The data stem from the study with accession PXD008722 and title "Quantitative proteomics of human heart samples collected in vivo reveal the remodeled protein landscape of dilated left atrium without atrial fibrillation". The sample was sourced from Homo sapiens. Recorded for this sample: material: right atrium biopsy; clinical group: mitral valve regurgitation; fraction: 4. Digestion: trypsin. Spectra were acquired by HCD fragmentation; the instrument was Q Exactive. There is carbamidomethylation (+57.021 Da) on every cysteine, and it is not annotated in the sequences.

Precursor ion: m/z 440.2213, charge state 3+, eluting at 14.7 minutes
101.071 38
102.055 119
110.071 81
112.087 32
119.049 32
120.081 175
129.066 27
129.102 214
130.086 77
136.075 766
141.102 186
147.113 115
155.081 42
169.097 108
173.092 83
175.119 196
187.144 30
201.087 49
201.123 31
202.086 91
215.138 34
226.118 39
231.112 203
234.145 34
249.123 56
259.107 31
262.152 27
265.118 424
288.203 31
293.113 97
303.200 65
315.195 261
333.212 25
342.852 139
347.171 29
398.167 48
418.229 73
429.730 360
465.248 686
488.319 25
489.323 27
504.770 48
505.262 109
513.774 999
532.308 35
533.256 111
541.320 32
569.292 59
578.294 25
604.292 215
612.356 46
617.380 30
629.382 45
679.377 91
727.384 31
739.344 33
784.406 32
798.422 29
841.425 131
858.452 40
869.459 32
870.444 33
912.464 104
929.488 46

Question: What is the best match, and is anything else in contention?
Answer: YEPAGGDANRLR 99%

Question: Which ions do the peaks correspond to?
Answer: 101.07 int(AG-CO) | 102.06 immonium E | 112.09 immonium R-NH3 | 129.07 int(AG) | 136.08 immonium Y | 141.10 int(PA-CO) | 169.10 int(PA) | 175.12 y(1) | 226.12 int(PAG) | 265.12 a(2) | 288.20 y(2) | 293.11 b(2) | 315.20 y(5)++ | 342.85 y(10)+++ | 398.17 int(PAGGD) | 429.73 y(8)++ | 465.25 y(9)++ | 504.77 y(10)-H2O++ | 505.26 y(10)-NH3++ | 513.77 y(10)++ | 541.32 y(4)-NH3 | 569.29 y(11)-H2O++ | 578.29 y(11)++ | 612.36 y(5)-NH3 | 629.38 y(5) | 727.38 y(6)-NH3 | 784.41 y(7)-NH3 | 841.43 y(8)-NH3 | 858.45 y(8) | 912.46 y(9)-NH3 | 929.49 y(9)